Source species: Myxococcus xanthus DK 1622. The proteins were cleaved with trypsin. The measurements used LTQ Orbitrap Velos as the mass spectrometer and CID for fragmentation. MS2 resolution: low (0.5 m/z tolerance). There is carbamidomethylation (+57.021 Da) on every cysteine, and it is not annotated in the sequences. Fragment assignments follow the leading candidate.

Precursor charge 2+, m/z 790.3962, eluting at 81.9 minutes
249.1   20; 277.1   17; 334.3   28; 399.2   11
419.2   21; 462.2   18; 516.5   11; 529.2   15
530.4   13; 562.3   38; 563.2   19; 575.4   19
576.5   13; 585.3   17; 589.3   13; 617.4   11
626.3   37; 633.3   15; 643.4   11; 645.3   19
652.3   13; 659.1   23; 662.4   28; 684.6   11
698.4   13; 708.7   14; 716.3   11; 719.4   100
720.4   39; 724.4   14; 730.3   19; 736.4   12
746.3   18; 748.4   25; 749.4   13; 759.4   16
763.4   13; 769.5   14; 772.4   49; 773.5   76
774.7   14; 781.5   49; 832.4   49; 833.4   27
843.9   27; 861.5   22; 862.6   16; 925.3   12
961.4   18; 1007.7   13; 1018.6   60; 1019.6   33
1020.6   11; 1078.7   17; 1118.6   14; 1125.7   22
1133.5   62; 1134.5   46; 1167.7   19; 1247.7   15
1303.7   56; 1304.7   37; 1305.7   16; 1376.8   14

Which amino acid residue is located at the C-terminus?
Residue: lysine (K).

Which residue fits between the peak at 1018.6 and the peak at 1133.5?
The residue matching the gap of 114.9 is aspartate (D), residue mass 115.0.

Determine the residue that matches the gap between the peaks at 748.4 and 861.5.
The residue mass of leucine or isoleucine (L/I) is 113.1, which matches the gap of 113.1.

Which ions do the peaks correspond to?
* 462.2 = y4
* 575.4 = y5 +L
* 662.4 = y6 +S
* 719.4 = y7 +G
* 832.4 = y8 +I
* 961.4 = y9 +E
* 1018.6 = y10 +G
* 1133.5 = y11 +D
* 1303.7 = y13 +GL
* 652.3 = y13^2
* 277.1 = b2 +YL
* 334.3 = b3 +G
* 562.3 = b5 +LD
* 748.4 = b7 +GE
* 861.5 = b8 +I
* 1118.6 = b11 +GSL
* 1247.7 = b12 +E
* 1376.8 = b13 +E
* 730.3 = b7-H2O
* 249.1 = a2
* 419.2 = a4
* 781.5 = parent-H2O^2
* 563.2 = b5 13C
* 720.4 = y7 13C
* 749.4 = b7 13C
* 833.4 = y8 13C
* 862.6 = b8 13C
* 1019.6 = y10 13C
* 1134.5 = y11 13C
* 1304.7 = y13 13C

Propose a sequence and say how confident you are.
YLGLDGEIGSLEEGK
Match probability: 0.99
Next best: n/a

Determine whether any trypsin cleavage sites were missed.
The peptide contains none.

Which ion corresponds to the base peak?
The m/z 719.4 peak is y7, meaning the last 7 residues (GSLEEGK), charge 1+.

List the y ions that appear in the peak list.
y4, y5, y6, y7, y8, y9, y10, y11 and y13.

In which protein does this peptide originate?
WD40-like repeat/amidohydrolase domain protein (MXAN_0075, Q1DG65), residues 970 to 984.